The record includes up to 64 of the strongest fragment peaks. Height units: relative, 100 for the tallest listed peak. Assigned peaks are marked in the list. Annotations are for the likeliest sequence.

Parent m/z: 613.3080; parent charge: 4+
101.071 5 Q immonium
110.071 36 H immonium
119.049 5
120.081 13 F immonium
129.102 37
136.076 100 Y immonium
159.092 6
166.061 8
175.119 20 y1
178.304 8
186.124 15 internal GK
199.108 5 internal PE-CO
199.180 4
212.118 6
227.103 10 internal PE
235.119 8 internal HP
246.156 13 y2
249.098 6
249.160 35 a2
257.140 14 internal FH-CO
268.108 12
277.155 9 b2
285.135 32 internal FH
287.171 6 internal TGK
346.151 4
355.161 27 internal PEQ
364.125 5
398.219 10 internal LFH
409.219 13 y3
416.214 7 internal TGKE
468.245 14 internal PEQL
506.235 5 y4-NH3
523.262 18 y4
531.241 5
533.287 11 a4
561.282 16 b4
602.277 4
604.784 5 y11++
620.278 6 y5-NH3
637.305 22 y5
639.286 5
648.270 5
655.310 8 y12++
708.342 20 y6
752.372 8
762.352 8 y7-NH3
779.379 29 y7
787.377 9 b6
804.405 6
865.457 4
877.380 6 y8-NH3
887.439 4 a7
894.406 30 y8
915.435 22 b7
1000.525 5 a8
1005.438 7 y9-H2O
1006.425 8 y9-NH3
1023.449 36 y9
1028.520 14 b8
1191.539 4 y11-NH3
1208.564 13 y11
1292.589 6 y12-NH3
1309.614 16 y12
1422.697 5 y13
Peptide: YLFHPEQLITGKEDAANNYAR (prob. 0.99)
Modifications: none
Formula: C110H164N30O34
Explained intensity: 84%
Bond coverage: 16 of 20
Protein: Tubulin alpha chain (O3P69_017423, A0AAW0TYU5)
Position in protein: 112-132
Measured neutral mass: 2449.203 Da
Stretches of unproven order: Y1-L2, F3-H4, P5-E6, G11-K12

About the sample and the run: The sample derives from Scylla paramamosain. Proteins were digested with trypsin. The measurements used Orbitrap Fusion Lumos as the mass spectrometer and HCD for fragmentation.